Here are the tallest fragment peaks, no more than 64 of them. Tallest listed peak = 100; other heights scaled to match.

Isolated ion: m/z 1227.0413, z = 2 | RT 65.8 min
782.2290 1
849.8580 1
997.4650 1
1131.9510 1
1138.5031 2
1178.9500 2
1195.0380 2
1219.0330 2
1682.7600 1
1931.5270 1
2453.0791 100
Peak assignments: 1195.0380 (precursor-CH4SO++), 2453.0791 (precursor)
Peptide call: YVNNYTNSFGGEWSAPDTM(+15.99)KR, 0.60 / another sequence or form, 0.40
Precursor neutral mass: 2452.068 Da

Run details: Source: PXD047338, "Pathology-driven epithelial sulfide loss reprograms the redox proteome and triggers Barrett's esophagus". Sample origin: Homo sapiens. The sample: material: esophageal biopsy. The sample was digested using trypsin. Data were collected on timsTOF Pro 2.